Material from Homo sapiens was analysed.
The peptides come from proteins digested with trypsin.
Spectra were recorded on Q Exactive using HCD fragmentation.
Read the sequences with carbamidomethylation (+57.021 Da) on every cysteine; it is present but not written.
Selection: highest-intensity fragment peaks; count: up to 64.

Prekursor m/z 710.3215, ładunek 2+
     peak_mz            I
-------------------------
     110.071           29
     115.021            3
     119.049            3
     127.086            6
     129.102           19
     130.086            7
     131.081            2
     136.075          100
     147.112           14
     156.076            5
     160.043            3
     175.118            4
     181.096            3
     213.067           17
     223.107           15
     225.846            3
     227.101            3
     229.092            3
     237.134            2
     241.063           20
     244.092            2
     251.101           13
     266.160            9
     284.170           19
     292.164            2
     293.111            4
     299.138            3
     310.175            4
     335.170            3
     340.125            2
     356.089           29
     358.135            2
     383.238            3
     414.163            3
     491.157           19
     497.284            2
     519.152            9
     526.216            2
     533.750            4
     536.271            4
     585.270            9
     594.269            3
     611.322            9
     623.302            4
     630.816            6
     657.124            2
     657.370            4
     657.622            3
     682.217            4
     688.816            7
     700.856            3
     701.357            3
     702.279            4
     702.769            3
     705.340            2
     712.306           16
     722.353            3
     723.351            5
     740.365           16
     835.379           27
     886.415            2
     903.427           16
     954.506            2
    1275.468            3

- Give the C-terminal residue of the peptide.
  Lysine, K.

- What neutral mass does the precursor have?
  Evaluating 2 × (m/z − 1.00728) gives 1418.628 Da.

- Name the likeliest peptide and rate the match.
  SYYK(carb)PDSPEYK
Assignment confidence: 0.85
Lower-ranked matches: anything else, probability 0.15

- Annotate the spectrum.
  y1: 147.112
y2: 310.175
y4: 536.271
y5: 623.302
y7: 835.379
b2: 251.101
b3: 414.163
b4: 585.270
y1-H2O: 129.102
y1-NH3: 130.086
y2-H2O: 292.164
a2: 223.107
int. PDSPE: 526.216
imm Y: 136.075